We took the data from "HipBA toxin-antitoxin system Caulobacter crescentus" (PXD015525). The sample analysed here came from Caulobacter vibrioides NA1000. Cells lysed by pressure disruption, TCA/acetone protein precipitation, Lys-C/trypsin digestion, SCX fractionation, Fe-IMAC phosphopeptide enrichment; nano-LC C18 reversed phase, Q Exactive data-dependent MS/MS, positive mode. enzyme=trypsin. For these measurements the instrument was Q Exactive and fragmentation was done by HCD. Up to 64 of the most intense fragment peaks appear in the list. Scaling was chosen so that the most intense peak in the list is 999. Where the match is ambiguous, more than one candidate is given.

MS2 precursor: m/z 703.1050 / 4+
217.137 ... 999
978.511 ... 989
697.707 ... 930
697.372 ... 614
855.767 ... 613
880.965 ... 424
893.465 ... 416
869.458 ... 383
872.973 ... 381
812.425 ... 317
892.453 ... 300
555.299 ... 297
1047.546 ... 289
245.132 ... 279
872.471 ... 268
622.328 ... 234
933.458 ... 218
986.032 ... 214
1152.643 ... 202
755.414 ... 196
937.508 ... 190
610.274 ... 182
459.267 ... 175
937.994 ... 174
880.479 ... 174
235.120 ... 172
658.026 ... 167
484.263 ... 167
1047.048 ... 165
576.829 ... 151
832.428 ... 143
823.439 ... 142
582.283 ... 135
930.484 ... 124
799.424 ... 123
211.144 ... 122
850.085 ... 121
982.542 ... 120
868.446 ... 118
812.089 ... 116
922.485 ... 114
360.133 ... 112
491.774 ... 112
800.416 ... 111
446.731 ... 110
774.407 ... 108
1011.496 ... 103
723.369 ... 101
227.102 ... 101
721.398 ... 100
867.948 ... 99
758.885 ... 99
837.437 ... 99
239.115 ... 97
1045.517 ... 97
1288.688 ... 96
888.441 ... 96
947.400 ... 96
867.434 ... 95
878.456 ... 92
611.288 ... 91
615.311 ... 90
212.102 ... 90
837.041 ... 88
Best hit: MLMNNLHPDVAERPEELVVYGGIGR
Chance of being right: 0.90
Calculated monoisotopic mass: 2808.4051 Da
Explained intensity: 40%
Bonds covered: 10 of 24
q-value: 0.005
Protein: Urocanate hydratase (hutU, B8H2R9)
Protein positions: 31-55
Precursor neutral mass: 2808.391 Da
Annotated peaks:
m/z 217.137: a2
m/z 978.511: y18(2+)
m/z 855.767: y23(3+)
m/z 893.465: y24(3+)
m/z 872.973: y16(2+) 13C
m/z 812.425: y22(3+) 13C
m/z 1047.546: y19(2+) 13C
m/z 245.132: b2
m/z 872.471: y16(2+)
m/z 622.328: y6
m/z 459.267: y5
m/z 1047.048: y19(2+)
m/z 812.089: y22(3+)
m/z 360.133: int MNN
m/z 721.398: y7
m/z 1288.688: y12